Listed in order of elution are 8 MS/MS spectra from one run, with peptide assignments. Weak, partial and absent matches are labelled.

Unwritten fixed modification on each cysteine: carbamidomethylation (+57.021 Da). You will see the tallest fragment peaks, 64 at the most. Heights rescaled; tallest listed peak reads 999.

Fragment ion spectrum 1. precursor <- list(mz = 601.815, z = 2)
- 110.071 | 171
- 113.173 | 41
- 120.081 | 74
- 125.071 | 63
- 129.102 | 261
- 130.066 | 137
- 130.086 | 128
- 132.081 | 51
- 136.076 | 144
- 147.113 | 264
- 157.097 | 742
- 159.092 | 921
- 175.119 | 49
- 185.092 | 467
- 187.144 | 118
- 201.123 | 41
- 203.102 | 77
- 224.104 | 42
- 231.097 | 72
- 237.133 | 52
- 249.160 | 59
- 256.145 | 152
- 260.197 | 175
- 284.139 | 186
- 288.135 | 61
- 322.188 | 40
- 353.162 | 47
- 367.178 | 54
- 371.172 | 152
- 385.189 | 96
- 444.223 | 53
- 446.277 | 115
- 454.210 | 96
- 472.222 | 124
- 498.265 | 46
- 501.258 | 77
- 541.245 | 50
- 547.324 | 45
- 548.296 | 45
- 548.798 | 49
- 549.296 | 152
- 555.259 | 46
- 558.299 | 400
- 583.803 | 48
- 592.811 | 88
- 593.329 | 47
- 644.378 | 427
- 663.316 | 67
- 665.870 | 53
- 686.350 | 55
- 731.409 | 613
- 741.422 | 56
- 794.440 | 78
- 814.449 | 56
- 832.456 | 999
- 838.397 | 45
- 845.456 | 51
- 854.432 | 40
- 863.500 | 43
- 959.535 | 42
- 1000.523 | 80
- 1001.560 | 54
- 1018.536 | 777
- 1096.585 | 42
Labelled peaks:
147.113	y1 +K
260.197	y2 +L
446.277	y3 +W
547.324	y4 +T
644.378	y5 +P
731.409	y6 +S
832.456	y7 +T
1018.536	y8 +W
558.299	y9++ +P
185.092	b2 +SP
371.172	b3 +W
472.222	b4 +T
129.102	y1-H2O
130.086	y1-NH3
814.449	y7-H2O
1000.523	y8-H2O
501.258	y8-NH3++
549.296	y9-H2O++
353.162	b3-H2O
454.210	b4-H2O
541.245	b5-H2O
157.097	a2
444.223	a4
592.811	prec-H2O++
256.145	int PW-CO
284.139	int PW
288.135	int WT
367.178	int PWT-H2O
385.189	int PWT
159.092	Imm-W
Candidates:
  SPWTSPTWLK, probability 99%
Modifications: none
Monoisotopic mass: 1201.6132 Da
Matched intensity: 79%
Protein: Lysosomal acid glucosylceramidase (Gba1, P17439)
Precursor neutral mass: 1201.615 Da

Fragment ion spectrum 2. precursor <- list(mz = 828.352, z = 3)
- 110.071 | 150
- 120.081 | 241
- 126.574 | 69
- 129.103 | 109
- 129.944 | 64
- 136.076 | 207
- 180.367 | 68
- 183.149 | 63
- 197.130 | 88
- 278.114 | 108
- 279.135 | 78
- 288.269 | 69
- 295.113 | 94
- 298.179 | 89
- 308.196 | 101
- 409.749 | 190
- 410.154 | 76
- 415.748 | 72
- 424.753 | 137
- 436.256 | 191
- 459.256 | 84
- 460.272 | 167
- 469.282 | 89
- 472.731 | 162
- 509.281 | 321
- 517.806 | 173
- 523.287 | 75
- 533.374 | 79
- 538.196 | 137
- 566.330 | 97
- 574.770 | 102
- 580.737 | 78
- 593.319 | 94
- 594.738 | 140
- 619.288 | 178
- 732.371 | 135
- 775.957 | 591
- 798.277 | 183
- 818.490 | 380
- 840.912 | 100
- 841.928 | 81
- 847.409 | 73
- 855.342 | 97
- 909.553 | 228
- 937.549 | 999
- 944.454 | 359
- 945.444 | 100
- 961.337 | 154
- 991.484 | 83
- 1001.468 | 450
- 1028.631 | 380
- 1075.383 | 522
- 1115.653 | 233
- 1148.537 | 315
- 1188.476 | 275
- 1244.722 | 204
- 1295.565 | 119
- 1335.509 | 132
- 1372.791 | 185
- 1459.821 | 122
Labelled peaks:
459.256	y5
619.288	y6 +C
732.371	y7 +I
847.409	y8 +D
944.454	y9 +P
472.731	y9++
1001.468	y10 +G
1148.537	y11 +F
574.770	y11++
1295.565	y12 +M(+15.99)
410.154	b3 +(+26.02)-DMH
798.277	b7
961.337	b8 +Y
1075.383	b9 +N
538.196	b9++
1188.476	b10 +I
594.738	b10++
1335.509	b11 +M(+15.99)
129.103	y1-H2O
110.071	Imm-H
120.081	Imm-F
136.076	Imm-Y
Candidates:
  (+26.02)-DMHGDSEYNIM(+15.99)FGPDICGPGTK, probability 35%
Precursor neutral mass: 2482.034 Da

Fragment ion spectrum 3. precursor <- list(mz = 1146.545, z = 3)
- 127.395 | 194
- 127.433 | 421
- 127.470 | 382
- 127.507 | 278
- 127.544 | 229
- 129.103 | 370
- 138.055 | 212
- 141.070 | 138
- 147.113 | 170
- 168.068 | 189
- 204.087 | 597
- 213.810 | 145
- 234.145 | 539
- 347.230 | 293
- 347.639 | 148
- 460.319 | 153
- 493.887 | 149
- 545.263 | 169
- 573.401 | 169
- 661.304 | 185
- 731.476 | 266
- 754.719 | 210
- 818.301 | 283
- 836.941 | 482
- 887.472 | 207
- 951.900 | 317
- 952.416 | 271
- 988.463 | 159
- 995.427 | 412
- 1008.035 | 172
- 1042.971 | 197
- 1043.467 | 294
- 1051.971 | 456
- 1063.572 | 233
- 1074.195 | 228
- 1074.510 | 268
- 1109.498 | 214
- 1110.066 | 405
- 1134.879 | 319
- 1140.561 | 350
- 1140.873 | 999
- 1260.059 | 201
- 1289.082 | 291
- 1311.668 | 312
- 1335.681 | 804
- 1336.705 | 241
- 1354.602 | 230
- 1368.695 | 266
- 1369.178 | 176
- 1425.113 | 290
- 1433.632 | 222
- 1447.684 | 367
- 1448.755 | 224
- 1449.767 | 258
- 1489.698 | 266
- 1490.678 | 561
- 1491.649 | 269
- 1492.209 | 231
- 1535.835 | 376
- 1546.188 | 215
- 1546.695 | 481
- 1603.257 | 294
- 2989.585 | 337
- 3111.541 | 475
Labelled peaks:
147.113	y1 +K
234.145	y2 +S
347.230	y3 +I
460.319	y4 +L
573.401	y5 +L
731.476	y7 +GT
1063.572	y11
1335.681	y15
1448.755	y16 +L
1535.835	y17 +S
836.941	y18++ +H
887.472	y19++ +T
1008.035	y21++ +QL
1110.066	y23++ +GF
818.301	b7
951.900	b16++
995.427	b17++ +S
1051.971	b18++ +L
1260.059	b24++
1546.188	b30++
129.103	y1-H2O
1042.971	b18-H2O++
1043.467	b18-NH3++
1140.561	prec-H2O+++
1140.873	prec-NH3+++
1449.767	y16 13C
1546.695	b30++ 13C
Candidates:
  KESESCD(-18.01)CLQGFQLTHSLGGGTGSGMGTLLISK, probability 20%
  KESES(-18.01)CDCLQGFQLTHSLGGGTGSGMGTLLISK, probability 20%
  KES(-18.01)ESCDCLQGFQLTHSLGGGTGSGMGTLLISK, probability 20%
  KE(-18.01)SESCDCLQGFQLTHSLGGGTGSGMGTLLISK, probability 10%
Precursor neutral mass: 3436.613 Da

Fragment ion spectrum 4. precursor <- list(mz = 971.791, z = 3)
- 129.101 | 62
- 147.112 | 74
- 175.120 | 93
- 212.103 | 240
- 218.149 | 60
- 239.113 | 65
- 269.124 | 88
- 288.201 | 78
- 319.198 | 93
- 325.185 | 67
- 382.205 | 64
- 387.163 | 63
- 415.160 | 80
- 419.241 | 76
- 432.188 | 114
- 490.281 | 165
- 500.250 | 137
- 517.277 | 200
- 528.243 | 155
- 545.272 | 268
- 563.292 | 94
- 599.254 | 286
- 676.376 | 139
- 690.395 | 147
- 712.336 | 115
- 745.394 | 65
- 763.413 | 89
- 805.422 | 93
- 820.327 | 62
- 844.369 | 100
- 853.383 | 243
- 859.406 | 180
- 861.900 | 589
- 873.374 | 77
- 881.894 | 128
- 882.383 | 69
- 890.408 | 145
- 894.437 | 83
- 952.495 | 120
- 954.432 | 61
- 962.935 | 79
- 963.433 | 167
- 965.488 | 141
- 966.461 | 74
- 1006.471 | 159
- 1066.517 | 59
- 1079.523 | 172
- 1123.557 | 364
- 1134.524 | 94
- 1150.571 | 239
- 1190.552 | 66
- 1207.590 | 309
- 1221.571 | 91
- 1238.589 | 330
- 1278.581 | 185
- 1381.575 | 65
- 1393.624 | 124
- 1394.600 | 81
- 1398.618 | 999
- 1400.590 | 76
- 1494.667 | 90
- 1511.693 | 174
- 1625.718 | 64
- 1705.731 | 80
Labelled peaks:
147.112	y1 +K
1394.600	y11
882.383	y15++
563.292	b6
676.376	b7 +L
763.413	b8 +S
382.205	b8++
894.437	b9 +M
965.488	b10 +A
1079.523	b11 +N
1150.571	b12 +A
1207.590	b13 +G
129.101	y1-H2O
212.103	y3-H2O++
844.369	y6-NH3
873.374	y15-H2O++
745.394	b8-H2O
1190.552	b13-NH3
1278.581	b25-H3PO4++
269.124	int GPN
387.163	int NTNG
Candidates:
  HVGP(+15.99)GVLSMANAGPNTNGSQFFICT(+79.97)IK, probability 85%
Modifications: oxidation on P4 and phosphorylation on T25
Monoisotopic mass: 2912.3351 Da
Matched intensity: 27%
Protein: Peptidyl-prolyl cis-trans isomerase F, mitochondrial (Ppif, Q99KR7)
Precursor neutral mass: 2912.351 Da

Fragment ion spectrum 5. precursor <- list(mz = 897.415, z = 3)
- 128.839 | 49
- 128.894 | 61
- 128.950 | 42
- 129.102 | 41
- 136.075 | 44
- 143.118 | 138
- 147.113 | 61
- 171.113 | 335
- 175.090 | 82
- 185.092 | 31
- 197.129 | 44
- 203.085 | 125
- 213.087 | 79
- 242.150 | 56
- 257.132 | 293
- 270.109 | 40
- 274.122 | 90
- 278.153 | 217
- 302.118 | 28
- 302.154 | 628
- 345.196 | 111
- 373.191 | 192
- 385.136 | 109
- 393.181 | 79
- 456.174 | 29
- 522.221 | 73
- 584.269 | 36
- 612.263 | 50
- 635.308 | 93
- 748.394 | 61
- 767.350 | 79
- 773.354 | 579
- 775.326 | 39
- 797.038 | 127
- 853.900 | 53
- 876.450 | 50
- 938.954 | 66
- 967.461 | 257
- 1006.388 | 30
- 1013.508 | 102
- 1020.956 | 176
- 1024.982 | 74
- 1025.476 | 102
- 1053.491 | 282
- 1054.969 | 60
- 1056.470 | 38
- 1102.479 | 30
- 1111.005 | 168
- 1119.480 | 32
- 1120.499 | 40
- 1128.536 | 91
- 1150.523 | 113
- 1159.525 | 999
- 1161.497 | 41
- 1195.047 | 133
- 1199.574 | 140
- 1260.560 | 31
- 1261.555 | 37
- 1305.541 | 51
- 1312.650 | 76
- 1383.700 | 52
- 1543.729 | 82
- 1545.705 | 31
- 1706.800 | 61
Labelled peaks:
147.113	y1 +K
278.153	y2 +M
393.181	y3 +D
522.221	y4 +E
635.308	y5 +L
748.394	y6 +I
876.450	y7 +Q
1013.508	y8 +H
1128.536	y9 +D
1199.574	y10 +A
1312.650	y11 +L
1383.700	y12 +A
1543.729	y13 +C
1706.800	y14 +Y
853.900	y14++
938.954	y16++ +GL
967.461	y17++ +G
1024.982	y18++ +N(+0.98)
1053.491	y19++ +G
1111.005	y20++ +D
1159.525	y21++ +P
1195.047	y22++ +A
1260.560	y23++ +M
171.113	b2 +VA
302.154	b3 +M
373.191	b4 +A
129.102	y1-H2O
1102.479	y20-NH3++
1150.523	y21-H2O++
143.118	a2
345.196	a4
175.090	int AM-CO
185.092	int PD-CO
203.085	int AM
213.087	int PD
242.150	int QI
270.109	int PDG
274.122	int AMA
385.136	int PDGN(+0.98)
136.075	Imm-Y
1025.476	y18++ 13C
Candidates:
  VAMAPDGN(+0.98)GGLYCALADHQILEDMK, probability 99%
Modifications: deamidation on N8
Monoisotopic mass: 2689.2186 Da
Matched intensity: 74%
Protein: UDP-N-acetylhexosamine pyrophosphorylase-like protein 1 (Uap1l1, Q3TW96)
Precursor neutral mass: 2689.223 Da

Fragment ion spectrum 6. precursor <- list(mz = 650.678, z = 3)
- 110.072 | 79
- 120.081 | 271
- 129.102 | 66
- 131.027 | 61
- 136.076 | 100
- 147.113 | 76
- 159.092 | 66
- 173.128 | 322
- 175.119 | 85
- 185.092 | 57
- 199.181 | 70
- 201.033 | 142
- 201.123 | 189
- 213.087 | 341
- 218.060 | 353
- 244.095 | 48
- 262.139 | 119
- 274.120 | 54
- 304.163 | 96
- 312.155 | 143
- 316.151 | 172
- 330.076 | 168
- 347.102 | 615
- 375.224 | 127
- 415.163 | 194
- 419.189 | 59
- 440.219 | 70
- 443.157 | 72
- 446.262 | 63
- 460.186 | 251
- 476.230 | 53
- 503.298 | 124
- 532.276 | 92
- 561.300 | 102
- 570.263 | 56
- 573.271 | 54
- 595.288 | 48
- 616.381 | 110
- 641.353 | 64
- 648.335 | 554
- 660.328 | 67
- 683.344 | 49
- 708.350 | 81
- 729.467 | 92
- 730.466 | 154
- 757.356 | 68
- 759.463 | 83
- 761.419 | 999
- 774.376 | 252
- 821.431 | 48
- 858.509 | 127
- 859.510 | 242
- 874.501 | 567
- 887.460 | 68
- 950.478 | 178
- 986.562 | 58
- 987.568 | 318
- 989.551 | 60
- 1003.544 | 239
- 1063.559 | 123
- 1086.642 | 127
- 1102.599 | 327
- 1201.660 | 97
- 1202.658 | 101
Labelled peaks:
175.119	y1 +R
304.163	y2 +E
419.189	y3 +D
532.276	y4 +L
660.328	y5 +Q
774.376	y6 +N
887.460	y7 +L
708.350	b6
821.431	b7 +L
950.478	b8 +E
1063.559	b9 +L
757.356	y6-NH3
110.072	Imm-H
Candidates:
  TMHPQLLELLNQLDER, probability 90%
Modifications: none
Monoisotopic mass: 1949.0040 Da
Matched intensity: 13%
Protein: Hepatocyte growth factor-regulated tyrosine kinase substrate (Hgs, Q99LI8)
Precursor neutral mass: 1949.012 Da

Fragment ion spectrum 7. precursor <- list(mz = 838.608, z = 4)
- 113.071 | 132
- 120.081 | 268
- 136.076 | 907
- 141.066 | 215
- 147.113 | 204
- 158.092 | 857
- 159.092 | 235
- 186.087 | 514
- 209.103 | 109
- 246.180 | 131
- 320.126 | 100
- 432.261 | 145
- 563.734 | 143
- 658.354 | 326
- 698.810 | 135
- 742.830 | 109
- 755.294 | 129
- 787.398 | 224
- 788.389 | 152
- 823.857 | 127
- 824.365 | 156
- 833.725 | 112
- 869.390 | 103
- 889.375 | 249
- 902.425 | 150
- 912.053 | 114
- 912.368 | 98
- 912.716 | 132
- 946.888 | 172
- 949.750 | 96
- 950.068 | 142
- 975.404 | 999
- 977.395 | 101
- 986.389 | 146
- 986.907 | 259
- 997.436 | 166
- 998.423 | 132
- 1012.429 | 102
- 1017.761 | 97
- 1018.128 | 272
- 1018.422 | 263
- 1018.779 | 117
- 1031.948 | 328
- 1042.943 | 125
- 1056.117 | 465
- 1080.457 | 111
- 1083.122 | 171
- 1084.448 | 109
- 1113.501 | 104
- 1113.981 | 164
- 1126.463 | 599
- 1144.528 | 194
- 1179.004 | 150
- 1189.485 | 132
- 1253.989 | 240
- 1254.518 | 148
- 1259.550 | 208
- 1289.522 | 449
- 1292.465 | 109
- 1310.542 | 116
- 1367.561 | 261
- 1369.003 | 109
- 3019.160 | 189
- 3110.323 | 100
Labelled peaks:
147.113	y1 +K
246.180	y2 +V
432.261	y3 +W
658.354	y5 +PE
787.398	y6 +E
902.425	y7 +D
1144.528	y10 +GNA
1259.550	y11 +D
698.810	y12++ +H
823.857	y14++ +YS
889.375	y15++ +M
946.888	y16++ +D
975.404	y17++ +G
1031.948	y18++ +I
1367.561	y23++
912.053	y23+++
949.750	y24+++ +I
1017.761	y26+++ +GF
1056.117	y27+++ +D
186.087	b2 +NA
755.294	b7
997.436	b9 +LE
1126.463	b10 +E
1289.522	b11 +Y
158.092	a2
320.126	int DGF
120.081	Imm-F
136.076	Imm-Y
159.092	Imm-W
824.365	y14++ 13C
Candidates:
  NADGFIDLEEYIGDMYSHDGNADEPEWVK with a sodium ion in place of a proton (+21.982 Da); the site is not settled, probability 90%
Protein: Calumenin (Calu, O35887)
Precursor neutral mass: 3350.403 Da

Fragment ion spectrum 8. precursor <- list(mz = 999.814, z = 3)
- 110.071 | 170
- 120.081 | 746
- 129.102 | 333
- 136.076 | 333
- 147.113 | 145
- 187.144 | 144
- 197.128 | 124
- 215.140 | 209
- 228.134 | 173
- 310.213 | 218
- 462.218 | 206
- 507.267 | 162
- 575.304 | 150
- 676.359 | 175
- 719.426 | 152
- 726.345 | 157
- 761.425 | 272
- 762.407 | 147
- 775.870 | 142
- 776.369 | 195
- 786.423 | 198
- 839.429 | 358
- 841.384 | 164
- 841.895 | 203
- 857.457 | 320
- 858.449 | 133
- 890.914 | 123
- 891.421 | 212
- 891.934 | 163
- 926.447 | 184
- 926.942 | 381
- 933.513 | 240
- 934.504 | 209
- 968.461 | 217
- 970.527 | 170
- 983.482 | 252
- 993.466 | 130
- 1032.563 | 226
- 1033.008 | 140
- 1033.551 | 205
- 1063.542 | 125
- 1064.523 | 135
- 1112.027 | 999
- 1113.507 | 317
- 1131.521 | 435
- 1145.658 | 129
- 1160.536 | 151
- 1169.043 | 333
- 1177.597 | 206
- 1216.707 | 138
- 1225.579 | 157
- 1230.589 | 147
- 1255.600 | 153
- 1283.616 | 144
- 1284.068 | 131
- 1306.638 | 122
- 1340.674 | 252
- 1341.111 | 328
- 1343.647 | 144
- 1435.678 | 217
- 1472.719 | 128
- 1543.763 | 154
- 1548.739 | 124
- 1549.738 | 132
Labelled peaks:
507.267	y5
719.426	y7 +LV
1177.597	y11
1306.638	y12 +E
1435.678	y13 +E
1548.739	y14 +I
215.140	b2 +IT
858.449	b8
839.429	y15-H2O++
1033.008	y18-H2O++
197.128	b2-H2O
187.144	a2
120.081	Imm-F
1549.738	y14 13C
Candidates:
  ITAFVPNDGCLNFIEEN(+0.98)DEVLVAGFGR, probability 45%
Precursor neutral mass: 2996.420 Da

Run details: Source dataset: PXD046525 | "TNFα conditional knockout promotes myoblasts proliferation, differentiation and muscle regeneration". The sample derives from Mus musculus. Peptides were generated by digestion with trypsin. Spectra were recorded on Orbitrap Exploris 480 using HCD fragmentation.